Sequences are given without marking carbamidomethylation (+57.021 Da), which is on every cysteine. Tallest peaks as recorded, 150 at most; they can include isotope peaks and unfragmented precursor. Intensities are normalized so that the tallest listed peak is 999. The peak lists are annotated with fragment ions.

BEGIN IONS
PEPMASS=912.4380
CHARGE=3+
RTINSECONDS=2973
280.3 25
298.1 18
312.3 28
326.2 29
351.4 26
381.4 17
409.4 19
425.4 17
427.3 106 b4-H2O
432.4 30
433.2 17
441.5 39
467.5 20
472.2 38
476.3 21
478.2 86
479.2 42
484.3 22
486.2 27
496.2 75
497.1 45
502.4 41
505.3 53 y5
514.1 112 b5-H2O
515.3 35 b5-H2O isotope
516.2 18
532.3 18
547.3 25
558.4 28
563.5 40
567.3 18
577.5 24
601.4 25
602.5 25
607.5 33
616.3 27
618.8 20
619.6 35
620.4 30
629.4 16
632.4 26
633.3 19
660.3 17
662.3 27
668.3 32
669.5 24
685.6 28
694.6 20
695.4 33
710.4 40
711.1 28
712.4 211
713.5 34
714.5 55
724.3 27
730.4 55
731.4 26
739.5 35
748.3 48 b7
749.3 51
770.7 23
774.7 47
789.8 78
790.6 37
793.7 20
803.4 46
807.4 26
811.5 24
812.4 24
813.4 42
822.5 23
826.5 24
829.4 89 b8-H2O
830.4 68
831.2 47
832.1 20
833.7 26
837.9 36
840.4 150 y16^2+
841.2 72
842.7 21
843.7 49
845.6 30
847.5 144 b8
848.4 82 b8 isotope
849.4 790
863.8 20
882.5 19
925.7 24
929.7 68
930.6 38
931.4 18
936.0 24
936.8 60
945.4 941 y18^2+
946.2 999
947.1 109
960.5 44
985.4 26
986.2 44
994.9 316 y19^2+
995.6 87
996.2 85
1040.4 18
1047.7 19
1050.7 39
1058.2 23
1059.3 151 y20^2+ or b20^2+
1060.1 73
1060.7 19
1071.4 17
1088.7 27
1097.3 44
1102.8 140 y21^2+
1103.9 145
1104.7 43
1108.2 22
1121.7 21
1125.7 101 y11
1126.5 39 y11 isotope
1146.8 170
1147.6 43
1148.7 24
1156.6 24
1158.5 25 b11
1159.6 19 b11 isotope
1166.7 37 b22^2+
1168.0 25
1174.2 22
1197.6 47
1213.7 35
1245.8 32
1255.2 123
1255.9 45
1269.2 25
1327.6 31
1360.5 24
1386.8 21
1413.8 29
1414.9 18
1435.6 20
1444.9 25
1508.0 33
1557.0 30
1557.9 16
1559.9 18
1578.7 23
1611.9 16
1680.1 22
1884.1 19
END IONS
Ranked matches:
1. EVDTSSEVPITTM[Dioxidation]TSPVSSHITATGR | 0.40

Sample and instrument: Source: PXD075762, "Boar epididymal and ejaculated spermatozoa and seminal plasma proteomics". The sample originates from Sus scrofa domesticus. Recorded for this sample: strain: Pietrain; material: ejaculated spermatozoa; health: mature fertile; fraction: gel band 16; extract: SDS extraction, SDS-PAGE in-gel tryptic digest. Digestion of the proteins employed trypsin. Fragmentation by CID; spectra measured on LTQ Orbitrap Velos. The fragment scans are low resolution (about ±0.5 m/z).